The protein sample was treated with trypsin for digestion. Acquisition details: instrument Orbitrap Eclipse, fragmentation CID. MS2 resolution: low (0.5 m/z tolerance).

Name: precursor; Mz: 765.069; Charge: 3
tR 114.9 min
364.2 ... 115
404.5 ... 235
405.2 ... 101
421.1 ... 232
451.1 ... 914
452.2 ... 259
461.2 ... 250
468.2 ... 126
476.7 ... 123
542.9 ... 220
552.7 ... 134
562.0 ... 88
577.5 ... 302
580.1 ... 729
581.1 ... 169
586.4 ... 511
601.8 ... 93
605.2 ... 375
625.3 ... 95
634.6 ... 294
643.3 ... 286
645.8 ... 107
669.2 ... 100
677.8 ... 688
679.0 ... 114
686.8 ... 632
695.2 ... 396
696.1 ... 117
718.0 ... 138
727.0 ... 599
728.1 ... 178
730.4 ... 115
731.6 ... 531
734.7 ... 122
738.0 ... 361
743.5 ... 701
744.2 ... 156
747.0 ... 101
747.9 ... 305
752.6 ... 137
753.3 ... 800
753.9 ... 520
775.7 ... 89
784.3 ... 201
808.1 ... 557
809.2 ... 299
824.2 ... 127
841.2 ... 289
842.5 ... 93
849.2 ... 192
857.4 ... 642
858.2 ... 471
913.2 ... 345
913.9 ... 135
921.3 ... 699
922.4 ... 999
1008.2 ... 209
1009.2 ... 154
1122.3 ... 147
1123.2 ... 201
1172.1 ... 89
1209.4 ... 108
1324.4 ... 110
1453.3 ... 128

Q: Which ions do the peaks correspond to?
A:
451.1,y(1) +K[TMTpro]
580.1,y(2) +E
364.2,y(3)^2+ +M[Oxidation]
841.2,y(4) +N
421.1,y(4)^2+
586.4,y(7)^2+ +SDQ
643.3,y(8)^2+ +N
686.8,y(9)^2+ +S
743.5,y(10)^2+ +L
913.2,y(13)^2+ +NII
468.2,b(1) +[TMTpro]-Y
695.2,b(3) +NI
808.1,b(4) +I
921.3,b(5) +L
1122.3,b(7) +SN
1209.4,b(8) +S
605.2,b(8)^2+
1324.4,b(9) +D
857.4,b(12)^2+ +QNM[Oxidation]
922.4,b(13)^2+ +E
824.2,y(4)-NH3
552.7,b(7)-H2O^2+
727.0,y(3) or b(10)^2+
452.2,y(1) iso1
581.1,y(2) iso1
696.1,b(3) iso1
809.2,b(4) iso1

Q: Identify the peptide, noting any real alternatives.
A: [TMTpro]-YNIILSNSDQNM[Oxidation]EK[TMTpro]
Match probability: 99%

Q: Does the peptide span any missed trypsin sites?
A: Zero.

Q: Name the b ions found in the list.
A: b1, b3, b4, b5, b7, b8, b9, b12 and b13.

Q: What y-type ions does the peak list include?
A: y1, y2, y3, y4, y7, y8, y9, y10 and y13.